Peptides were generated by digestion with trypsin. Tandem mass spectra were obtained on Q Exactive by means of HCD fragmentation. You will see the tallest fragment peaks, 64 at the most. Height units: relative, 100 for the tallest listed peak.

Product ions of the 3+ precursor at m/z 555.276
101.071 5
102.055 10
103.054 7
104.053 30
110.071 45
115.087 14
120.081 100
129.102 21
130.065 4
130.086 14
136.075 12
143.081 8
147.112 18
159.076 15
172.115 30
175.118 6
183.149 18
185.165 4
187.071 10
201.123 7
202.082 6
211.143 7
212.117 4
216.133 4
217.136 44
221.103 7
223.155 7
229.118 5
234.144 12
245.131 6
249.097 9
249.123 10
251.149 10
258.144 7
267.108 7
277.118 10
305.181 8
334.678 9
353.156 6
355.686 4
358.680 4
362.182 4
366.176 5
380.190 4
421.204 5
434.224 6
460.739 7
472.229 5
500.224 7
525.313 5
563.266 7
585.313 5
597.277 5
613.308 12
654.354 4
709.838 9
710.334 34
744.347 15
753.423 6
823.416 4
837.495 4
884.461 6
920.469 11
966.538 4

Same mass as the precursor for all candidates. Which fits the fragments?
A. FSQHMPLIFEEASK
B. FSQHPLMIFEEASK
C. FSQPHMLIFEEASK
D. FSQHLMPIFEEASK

D
Tally of matched b and y ions: 9 for A, 11 for B, 9 for C and 13 for D.

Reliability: very high
Assigned peaks:
147.11: y1+
234.14: y2+
305.18: y3+
434.22: y4+
563.27: y5+
710.33: y6+
823.42: y7+
920.47: y8+
460.74: y8++
500.22: b4+
613.31: b5+
744.35: b6+
421.20: b7++
129.10: y1-H2O+
130.09: y1-NH3+
216.13: y2-H2O+
472.23: a4+
585.31: a5+
159.08: int. AS
183.15: int. PI-CO
211.14: int. PI
217.14: int. LM-CO
223.16: int. HL-CO
245.13: int. LM
249.12: int. FE-CO
251.15: int. HL
277.12: int. FE
353.16: int. SQH
101.07: immonium Q
102.06: immonium E
104.05: immonium M
110.07: immonium H
120.08: immonium F